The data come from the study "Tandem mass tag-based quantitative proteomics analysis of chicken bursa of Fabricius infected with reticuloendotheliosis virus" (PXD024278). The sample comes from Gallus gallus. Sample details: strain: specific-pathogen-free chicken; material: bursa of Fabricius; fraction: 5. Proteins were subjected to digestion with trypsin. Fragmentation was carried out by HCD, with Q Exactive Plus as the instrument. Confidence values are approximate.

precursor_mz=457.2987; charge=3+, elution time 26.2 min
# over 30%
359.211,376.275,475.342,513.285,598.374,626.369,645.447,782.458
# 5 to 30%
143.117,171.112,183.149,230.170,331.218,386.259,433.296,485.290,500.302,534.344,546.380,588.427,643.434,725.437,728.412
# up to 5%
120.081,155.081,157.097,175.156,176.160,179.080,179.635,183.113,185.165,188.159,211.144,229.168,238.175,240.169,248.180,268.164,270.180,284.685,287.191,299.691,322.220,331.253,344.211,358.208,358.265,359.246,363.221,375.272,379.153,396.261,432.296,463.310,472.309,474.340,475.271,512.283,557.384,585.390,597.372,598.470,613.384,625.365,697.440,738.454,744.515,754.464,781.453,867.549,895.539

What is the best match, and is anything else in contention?
- [TMT6plex]-EPGIVGIVK[TMT6plex], confident, 99%

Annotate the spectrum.
143.117 is int(GI-CO); 155.081 is int(PG); 157.097 is int(VG); 171.112 is int(GI); 230.170 is whole tag; 238.175 is y2++; 268.164 is int(PGI); 270.180 is int(GIV); 331.218 is a1; 358.265 is y1-H2O; 359.211 is b1; 359.246 is y1-NH3; 376.275 is y1; 475.342 is y2; 485.290 is a3; 513.285 is b3; 588.427 is y3; 598.374 is a4; 626.369 is b4; 645.447 is y4; 697.440 is a5; 725.437 is b5; 744.515 is y5; 754.464 is a6; 782.458 is b6; 867.549 is a7; 895.539 is b7

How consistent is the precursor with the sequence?
Theoretical m/z 457.2988; mass error -0.3 ppm.

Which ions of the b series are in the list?
b1, b3, b4, b5, b6 and b7.

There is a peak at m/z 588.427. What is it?
Ion: y3. m/z: 588.427. Corresponds to the last 3 residues (IVK), charge 1+.

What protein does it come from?
Thymocyte nuclear protein 1 (THYN1, Q90679), residues 137 to 145.